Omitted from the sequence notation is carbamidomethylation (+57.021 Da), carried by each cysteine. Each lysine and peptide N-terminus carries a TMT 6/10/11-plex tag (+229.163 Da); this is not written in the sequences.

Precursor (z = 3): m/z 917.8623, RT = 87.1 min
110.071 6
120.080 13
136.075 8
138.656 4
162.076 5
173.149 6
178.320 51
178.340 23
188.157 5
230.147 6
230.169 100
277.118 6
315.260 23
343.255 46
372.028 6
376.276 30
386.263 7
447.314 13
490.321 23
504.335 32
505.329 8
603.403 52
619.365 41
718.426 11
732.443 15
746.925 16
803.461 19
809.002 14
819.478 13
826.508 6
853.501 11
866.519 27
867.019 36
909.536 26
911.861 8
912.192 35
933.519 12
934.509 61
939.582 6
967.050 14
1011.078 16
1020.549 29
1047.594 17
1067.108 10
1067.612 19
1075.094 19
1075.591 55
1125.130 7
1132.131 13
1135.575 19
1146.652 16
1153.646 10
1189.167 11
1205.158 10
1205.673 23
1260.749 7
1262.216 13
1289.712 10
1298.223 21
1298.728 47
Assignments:
376.276 → y1
447.314 → y2
504.335 → y3
603.403 → y4
718.426 → y5
933.519 → y7
1020.549 → y8
1135.575 → y9
746.925 → y10(2+)
803.461 → y11(2+)
909.536 → y13(2+)
1067.108 → y16(2+)
1205.158 → y18(2+)
343.255 → b1
490.321 → b2
619.365 → b3
732.443 → b4
819.478 → b5
934.509 → b6
1047.594 → b7
1146.652 → b8
809.002 → b10(2+)
866.519 → b11(2+)
967.050 → b13(2+)
1075.094 → b15(2+)
315.260 → a1
911.861 → parent-H2O(3+)
912.192 → parent-NH3(3+)
277.118 → int FE
120.080 → immonium F
230.169 → whole tag
867.019 → b11(2+)+i
1067.612 → y16(2+)+i
Likeliest peptide: LFEISDIVIKDSNTDVGAK [very high, 99%]
Mods: only the fixed ones
Molecular formula: C115[13C]12H210N25[15N]3O38
Calculated mass: 2750.5674 Da
Precursor error: -0.9 ppm
Cleavages seen: 18 of 18
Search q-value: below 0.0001
Stretches of unproven order: none

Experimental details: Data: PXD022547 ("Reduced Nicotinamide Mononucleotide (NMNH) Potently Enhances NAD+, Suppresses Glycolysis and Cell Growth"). The sample under study is from Homo sapiens. Sample details: material: cultured cells. The proteins had been digested by trypsin. MS2 spectra: HCD, acquired on Orbitrap Fusion Lumos.